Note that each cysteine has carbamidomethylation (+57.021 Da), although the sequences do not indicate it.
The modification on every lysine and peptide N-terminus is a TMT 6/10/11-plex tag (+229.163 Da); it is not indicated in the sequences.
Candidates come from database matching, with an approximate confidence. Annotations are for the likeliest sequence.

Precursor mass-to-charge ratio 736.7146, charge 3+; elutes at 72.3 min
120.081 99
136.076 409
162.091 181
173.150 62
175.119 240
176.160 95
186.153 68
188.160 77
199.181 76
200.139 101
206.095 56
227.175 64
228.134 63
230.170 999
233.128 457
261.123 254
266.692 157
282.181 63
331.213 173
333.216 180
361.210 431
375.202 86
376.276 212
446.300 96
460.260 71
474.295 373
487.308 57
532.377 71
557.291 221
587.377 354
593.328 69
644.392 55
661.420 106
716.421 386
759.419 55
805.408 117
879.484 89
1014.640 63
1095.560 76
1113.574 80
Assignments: 175.12 (y1 +R), 532.38 (y2 +K), 266.69 (y2 2+), 661.42 (y3 +E), 331.21 (y3 2+), 1113.57 (y7), 557.29 (y7 2+), 361.21 (b1 +M), 474.30 (b2 +L), 587.38 (b3 +L), 716.42 (b4 +E), 879.48 (b5 +Y), 1095.56 (b7 +TD), 644.39 (y3-NH3), 759.42 (y4-NH3), 333.22 (a1), 446.30 (a2), 199.18 (internal-LL-CO), 227.18 (internal-LL), 487.31 (internal-EK), 136.08 (immonium Y), 230.17 (cleaved tag)
Peptide: MLLEYTDSSYDEKR
Est. probability: 0.99
Modified residues: only the fixed ones; Formula: C91[13C]8H156N20[15N]2O32S; Calculated monoisotopic mass: 2207.1186 Da; Order not fixed by the main ion series: T6-D7, S8-D11

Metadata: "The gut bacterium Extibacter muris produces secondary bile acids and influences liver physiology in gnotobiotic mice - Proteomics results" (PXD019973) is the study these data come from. Organism: Mus musculus. Experimental condition: material: liver. Proteins were subjected to digestion with trypsin. Instrument for these spectra: Q Exactive HF.